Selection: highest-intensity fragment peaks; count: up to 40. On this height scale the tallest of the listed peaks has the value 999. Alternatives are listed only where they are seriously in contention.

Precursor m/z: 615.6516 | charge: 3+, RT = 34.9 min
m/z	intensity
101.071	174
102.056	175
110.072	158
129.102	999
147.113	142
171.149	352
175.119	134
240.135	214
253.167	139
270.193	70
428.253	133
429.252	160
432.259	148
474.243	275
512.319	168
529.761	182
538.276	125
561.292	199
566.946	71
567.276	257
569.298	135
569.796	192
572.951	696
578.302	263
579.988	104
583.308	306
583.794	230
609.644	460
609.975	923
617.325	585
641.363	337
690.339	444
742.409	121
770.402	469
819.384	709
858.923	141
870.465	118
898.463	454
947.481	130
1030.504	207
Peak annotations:
147.113: y(1)
432.259: y(3)
561.292: y(4)
690.339: y(5)
819.384: y(6)
947.481: y(7)
474.243: y(7)(2+)
538.276: y(8)(2+)
770.402: b(6)
898.463: b(7)
578.302: b(9)(2+)
129.102: y(1)-H2O
529.761: y(8)-NH3(2+)
569.298: b(9)-H2O(2+)
569.796: b(9)-NH3(2+)
102.056: a(1)
742.409: a(6)
870.465: a(7)
609.644: precursor-H2O(3+)
609.975: precursor-NH3(3+)
270.193: int. RL
512.319: int. LERL
101.071: immonium Q
Ranked matches:
  EELERLQKEEEERK - 95%
Monoisotopic mass: 1843.9276 Da | Share of listed intensity explained: 63% | Bonds covered: 7 of 13 | Protein match: Calcium-dependent secretion activator 1 (CADPS, Q9ULU8) | Species: Homo sapiens | Precursor neutral mass: 1843.933 Da | Order taken from the database: E1-L6, E12-R13

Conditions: The sample derives from Homo sapiens. Recorded for this sample: material: cell line; strain: TOV112DR. Enzyme: trypsin. Fragmentation: HCD.